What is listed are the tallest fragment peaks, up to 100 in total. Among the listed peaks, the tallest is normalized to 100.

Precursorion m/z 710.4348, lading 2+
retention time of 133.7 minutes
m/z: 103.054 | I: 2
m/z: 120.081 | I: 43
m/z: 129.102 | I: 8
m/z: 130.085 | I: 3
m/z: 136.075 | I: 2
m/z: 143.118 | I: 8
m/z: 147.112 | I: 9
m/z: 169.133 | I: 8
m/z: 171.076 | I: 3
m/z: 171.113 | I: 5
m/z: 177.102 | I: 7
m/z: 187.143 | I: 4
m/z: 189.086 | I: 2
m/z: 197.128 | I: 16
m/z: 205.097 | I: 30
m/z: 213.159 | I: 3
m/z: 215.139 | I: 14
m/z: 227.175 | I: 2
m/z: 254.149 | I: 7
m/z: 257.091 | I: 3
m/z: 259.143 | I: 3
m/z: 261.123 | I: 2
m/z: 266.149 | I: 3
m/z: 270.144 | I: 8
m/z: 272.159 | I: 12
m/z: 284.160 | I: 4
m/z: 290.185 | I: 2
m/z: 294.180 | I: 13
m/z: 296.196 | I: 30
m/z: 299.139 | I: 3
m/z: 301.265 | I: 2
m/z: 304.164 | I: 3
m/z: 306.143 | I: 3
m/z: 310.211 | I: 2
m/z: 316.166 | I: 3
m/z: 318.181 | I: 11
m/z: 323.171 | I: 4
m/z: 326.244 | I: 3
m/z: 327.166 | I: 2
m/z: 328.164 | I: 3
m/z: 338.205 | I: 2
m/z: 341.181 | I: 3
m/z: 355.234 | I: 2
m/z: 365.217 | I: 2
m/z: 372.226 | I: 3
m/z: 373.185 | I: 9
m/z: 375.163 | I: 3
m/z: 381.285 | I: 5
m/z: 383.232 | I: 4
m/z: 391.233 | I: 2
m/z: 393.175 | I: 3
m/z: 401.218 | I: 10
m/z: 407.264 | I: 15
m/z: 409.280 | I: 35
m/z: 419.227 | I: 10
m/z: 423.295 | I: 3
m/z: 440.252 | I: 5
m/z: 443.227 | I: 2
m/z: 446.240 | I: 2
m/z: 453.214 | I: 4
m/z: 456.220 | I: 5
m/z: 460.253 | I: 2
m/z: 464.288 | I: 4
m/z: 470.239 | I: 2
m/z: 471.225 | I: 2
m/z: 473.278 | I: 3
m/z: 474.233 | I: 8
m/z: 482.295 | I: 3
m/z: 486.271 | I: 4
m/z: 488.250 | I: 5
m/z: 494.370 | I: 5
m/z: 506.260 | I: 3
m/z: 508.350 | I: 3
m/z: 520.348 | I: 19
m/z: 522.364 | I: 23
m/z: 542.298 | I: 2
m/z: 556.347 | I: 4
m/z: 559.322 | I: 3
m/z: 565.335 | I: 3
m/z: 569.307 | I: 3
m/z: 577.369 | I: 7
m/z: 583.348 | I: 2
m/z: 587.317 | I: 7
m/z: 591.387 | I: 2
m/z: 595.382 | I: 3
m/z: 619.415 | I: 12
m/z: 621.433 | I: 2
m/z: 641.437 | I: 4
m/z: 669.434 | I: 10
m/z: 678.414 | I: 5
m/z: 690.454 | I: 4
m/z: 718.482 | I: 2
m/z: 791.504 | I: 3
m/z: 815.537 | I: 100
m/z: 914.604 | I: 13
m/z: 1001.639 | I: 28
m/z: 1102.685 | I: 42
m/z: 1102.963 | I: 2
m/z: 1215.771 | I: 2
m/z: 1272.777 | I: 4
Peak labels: imm. F = 120.08; y1-H2O = 129.10; y1-NH3 = 130.09; internal GI-CO = 143.12; y1 = 147.11; internal VP-CO = 169.13; internal TS-H2O = 171.08; internal GI = 171.11; a2 = 177.10; internal IT-CO = 187.14; internal TS = 189.09; internal VP = 197.13; b2 = 205.10; internal VL = 213.16; internal IT = 215.14; internal LL = 227.18; internal GIT-H2O = 254.15; internal SVP-H2O = 266.15; internal GIT = 272.16; internal SVP = 284.16; a3 = 290.19; y2 = 294.18; internal VPV = 296.20; b3 = 318.18; internal VLL = 326.24; a4 = 391.23; b4-H2O = 401.22; y3 = 407.26; internal PVVL = 409.28; b4 = 419.23; b5-H2O = 488.25; b5 = 506.26; y4 = 520.35; internal PVVLL = 522.36; b6-H2O = 587.32; y5 = 619.42; internal PVVLLF = 669.43; y6 = 718.48; y7 = 815.54; y8 = 914.60; y9 = 1001.64; y10 = 1102.69; y11 = 1215.77
Ranked matches:
  FGITSVPVVLLFK	0.99
Modifications: none
Calculated mass: 1418.8537 Da
Mass error: +0.9 ppm
Matched intensity: 75%
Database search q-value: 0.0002
Neutral mass: 1418.855 Da

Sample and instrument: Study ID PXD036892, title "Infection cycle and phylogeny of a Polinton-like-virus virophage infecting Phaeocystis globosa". Sample details: method: Q Exactive HF. Digest: trypsin. Tandem mass spectra were obtained by HCD.